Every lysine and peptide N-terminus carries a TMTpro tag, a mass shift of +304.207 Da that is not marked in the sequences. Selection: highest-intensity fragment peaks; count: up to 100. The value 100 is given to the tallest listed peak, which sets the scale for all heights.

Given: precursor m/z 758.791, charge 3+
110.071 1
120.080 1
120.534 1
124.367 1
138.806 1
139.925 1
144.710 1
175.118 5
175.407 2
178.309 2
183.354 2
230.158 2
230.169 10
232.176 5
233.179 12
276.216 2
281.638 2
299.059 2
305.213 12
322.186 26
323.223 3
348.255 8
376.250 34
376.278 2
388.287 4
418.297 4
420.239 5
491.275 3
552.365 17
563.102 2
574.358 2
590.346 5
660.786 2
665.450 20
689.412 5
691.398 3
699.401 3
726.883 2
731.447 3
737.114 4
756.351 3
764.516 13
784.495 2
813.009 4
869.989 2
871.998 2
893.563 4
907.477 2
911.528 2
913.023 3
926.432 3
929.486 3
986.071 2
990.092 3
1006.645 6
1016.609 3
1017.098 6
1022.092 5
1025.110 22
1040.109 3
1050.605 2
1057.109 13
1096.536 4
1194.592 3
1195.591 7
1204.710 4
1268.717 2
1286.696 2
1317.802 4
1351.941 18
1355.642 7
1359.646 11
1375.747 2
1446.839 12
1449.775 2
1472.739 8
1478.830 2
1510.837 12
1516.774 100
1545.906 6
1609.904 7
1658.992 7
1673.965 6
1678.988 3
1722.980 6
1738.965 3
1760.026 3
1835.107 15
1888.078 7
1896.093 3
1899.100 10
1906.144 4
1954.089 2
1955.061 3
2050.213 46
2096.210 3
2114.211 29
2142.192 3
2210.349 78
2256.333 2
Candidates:
#1 APSM[Oxidation]KELQ[Deamidated]VLTK - fair, 80%
#2 AP[Oxidation]SMKELQ[Deamidated]VLTK - speculative, 15%
The doubt is over which residue is modified.
Protein's organism: Mus musculus
Neutral mass: 2273.351 Da
Marked peaks, assuming the first: y2 at 552.365 | y3 at 665.450 | y4 at 764.516 | y5 at 893.563 | y6 at 1006.645 | y8²⁺ at 784.495 | y11 at 1899.100 | b1 at 376.250 | b6 at 1268.717 | b7²⁺ at 691.398 | b8 at 1510.837 | b9 at 1609.904 | b10 at 1722.980 | y11-CH4SO at 1835.107 | b6-CH4SO at 1204.710 | b7-CH4SO at 1317.802 | b8-CH4SO at 1446.839 | b9-CH4SO at 1545.906 | b10-CH4SO at 1658.992 | b11-CH4SO at 1760.026 | a1 at 348.255 | tag ion at 305.213

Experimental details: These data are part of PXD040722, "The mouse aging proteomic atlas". Sample source (organism): Mus musculus. The digestion used trypsin. Source instrument: Orbitrap Fusion Lumos.